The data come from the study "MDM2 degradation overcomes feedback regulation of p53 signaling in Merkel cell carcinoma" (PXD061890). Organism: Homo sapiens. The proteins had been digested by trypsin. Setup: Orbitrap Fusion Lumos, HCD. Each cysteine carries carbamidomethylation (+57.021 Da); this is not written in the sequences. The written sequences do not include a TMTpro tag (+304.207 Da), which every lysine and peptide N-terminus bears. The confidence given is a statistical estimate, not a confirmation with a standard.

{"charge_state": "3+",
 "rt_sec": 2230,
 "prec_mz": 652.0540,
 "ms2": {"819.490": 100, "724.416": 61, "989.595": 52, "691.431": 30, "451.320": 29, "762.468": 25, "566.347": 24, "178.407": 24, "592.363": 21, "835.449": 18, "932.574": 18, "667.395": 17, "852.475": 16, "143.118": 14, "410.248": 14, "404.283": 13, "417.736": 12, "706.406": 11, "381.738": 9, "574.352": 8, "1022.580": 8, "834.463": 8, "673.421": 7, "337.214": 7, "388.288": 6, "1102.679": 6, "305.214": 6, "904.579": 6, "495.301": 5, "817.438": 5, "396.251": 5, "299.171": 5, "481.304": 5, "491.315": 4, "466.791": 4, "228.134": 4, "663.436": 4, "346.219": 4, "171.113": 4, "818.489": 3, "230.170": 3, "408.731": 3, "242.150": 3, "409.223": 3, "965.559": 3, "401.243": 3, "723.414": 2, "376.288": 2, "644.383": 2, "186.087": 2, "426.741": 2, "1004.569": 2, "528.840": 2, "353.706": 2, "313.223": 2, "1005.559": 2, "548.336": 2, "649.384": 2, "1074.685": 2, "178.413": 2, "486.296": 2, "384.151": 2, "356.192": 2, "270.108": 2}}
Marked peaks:
819.49	b6
724.42	y4
989.60	b8
691.43	b4
451.32	y1
762.47	b5
566.35	y2
592.36	b3
835.45	y5-NH3
932.57	b7
667.40	y3
852.48	y5
143.12	internal VA-CO
404.28	b1
417.74	y5-H2O 2+
706.41	y4-H2O
574.35	b3-H2O
1022.58	y7
834.46	y5-H2O
673.42	b4-H2O
1102.68	b9
305.21	whole tag
904.58	a7
299.17	internal GIQ
491.32	b2
228.13	internal VAG
663.44	a4
171.11	internal VA
242.15	internal IQ
965.56	y6
723.41	y12-H2O 2+
376.29	a1
186.09	internal QG
426.74	y5 2+
1004.57	y7-H2O
353.71	y4-H2O 2+
1005.56	y7-NH3
548.34	y2-H2O
649.38	y3-H2O
1074.69	a9
356.19	internal GIQG
Candidate peptides:
* VSTVAGIGIQGTDK, probability 99%
Elemental formula: C73[13C]14H150N18[15N]4O27 | Error: +0.5 ppm | From protein: NHL repeat-containing protein 2 (NHLRC2, Q8NBF2) | Protein positions: 311-324 | Species: Homo sapiens | Observed mass: 1953.140 Da | Residues whose order the peaks leave open: none